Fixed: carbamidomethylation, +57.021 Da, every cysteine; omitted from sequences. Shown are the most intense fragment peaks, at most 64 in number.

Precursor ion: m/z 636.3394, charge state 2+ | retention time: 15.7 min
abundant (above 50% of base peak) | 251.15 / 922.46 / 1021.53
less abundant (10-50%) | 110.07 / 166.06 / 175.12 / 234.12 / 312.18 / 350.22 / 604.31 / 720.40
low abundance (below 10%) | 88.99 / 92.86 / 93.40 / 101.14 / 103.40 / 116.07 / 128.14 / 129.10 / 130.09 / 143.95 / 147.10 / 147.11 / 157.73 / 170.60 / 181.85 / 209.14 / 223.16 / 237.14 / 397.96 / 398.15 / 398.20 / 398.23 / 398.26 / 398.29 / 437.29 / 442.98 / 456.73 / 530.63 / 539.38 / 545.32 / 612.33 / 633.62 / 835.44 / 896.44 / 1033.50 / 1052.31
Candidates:
- IHVSDSTQTKR (secure)
Mods: none; Chemical formula: C52H90N18O19; Backbone bonds with an ion: 4 of 10; Residues the ladder does not order: I1-H2, S4-D5, S6-K10
Peak assignments: immonium H 110.07; y1+ 175.12; int HV-CO 209.14; a2+ 223.16; int HV 237.14; b2+ 251.15; b3+ 350.22; y6+ 720.40; y8+ 922.46; y9+ 1021.53

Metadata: Organism: Schistosoma mansoni. Experimental condition: material: esophageal fragment; time: adult, 45 days after mouse infection. Enzyme: trypsin.